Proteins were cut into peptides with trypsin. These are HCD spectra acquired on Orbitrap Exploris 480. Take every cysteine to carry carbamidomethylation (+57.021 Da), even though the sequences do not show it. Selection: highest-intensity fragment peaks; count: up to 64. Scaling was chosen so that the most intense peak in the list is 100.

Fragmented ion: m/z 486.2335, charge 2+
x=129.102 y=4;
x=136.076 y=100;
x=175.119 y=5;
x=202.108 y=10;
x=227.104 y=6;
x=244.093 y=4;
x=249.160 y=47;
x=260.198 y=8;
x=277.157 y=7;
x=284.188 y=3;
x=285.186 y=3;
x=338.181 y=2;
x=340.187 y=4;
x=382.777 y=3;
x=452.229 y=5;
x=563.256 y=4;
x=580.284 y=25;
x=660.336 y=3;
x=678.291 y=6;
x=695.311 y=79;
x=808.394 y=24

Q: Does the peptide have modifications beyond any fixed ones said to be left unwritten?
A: No reportable modification.

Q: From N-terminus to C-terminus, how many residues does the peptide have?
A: Residues: 7.

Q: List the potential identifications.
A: YLDQNYR
ID confidence: high

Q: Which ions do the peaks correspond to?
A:
136.076,imm Y
695.311,y5
249.160,a2
580.284,y4
808.394,y6
277.157,b2
452.229,y3
175.119,y1
244.093,internal-DQ
563.256,y4-NH3
338.181,y2

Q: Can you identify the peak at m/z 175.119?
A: The peak at m/z 175.119 is the ion y1, which here means the last residue (R), charge 1+.

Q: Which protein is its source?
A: NADH-ubiquinone oxidoreductase chain 2 (nad2, A0A1C9ZP79, Ramazzottius varieornatus), residues 213 to 219.

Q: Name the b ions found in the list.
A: b2.

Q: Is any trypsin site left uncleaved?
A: Missed sites: 0.